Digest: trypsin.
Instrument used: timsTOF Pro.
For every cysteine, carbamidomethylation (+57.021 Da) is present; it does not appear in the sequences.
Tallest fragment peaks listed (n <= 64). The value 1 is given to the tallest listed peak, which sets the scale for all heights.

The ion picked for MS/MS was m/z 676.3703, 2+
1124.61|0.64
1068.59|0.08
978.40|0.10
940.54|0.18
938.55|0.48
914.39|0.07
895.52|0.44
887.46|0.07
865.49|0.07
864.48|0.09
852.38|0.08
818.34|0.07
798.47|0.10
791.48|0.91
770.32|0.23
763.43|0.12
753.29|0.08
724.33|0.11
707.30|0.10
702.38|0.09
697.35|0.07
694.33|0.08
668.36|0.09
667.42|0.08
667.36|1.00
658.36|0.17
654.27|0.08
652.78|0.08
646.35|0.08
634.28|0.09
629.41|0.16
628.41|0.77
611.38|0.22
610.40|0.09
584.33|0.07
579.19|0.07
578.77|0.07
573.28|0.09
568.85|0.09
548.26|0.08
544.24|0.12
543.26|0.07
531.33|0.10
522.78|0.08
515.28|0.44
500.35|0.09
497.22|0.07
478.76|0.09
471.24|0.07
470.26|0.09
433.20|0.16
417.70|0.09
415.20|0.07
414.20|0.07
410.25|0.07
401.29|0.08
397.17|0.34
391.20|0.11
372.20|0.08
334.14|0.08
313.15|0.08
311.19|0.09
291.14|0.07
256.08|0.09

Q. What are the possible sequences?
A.
  QVGEFYQVIIR	0.99

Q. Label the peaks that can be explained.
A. 667.36 precursor-H2O++; 791.48 y6; 628.41 y5; 1124.61 y9; 938.55 y7; 397.17 b4-NH3; 611.38 y5-NH3; 544.24 b5-NH3; 724.33 b6; 707.30 b6-NH3; 500.35 y4; 401.29 y3; 852.38 b7; 543.26 b5-H2O; 414.20 b4

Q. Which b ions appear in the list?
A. b4, b6 and b7.